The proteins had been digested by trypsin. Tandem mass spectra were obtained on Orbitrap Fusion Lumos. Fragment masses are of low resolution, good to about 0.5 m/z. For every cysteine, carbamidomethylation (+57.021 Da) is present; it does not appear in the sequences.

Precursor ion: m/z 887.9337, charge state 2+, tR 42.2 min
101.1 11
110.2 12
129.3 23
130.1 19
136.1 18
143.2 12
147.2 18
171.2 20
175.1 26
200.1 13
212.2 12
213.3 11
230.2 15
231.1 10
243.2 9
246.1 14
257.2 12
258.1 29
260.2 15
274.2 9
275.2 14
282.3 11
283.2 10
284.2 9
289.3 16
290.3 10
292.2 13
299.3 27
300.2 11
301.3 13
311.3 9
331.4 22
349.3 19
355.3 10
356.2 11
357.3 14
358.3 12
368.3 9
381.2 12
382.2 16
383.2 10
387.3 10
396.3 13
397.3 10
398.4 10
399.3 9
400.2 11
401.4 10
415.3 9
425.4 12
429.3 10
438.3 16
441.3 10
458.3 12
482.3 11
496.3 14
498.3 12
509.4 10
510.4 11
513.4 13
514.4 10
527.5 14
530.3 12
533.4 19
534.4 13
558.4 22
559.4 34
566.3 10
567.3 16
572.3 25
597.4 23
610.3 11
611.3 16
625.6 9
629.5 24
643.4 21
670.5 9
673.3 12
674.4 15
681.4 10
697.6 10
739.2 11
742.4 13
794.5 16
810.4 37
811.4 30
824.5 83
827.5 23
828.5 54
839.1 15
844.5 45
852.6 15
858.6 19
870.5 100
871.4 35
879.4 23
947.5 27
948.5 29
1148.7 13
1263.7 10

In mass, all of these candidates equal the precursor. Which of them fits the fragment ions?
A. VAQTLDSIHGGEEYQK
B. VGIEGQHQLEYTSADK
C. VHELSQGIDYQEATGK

Candidate A, VAQTLDSIHGGEEYQK.

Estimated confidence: very strong, 99%
Marked peaks: 110.2: Imm-H, 136.1: Imm-Y, 143.2: a2, 147.2: y1, 171.2: b2, 275.2: y2, 282.3: b3-NH3, 299.3: b3, 382.2: b4-H2O, 400.2: b4, 438.3: y3, 496.3: b5-NH3, 513.4: b5, 567.3: y4, 610.3: b6-H2O, 611.3: b6-NH3, 739.2: y13²⁺, 810.4: y7, 828.5: b8, 947.5: y8, 948.5: b9-NH3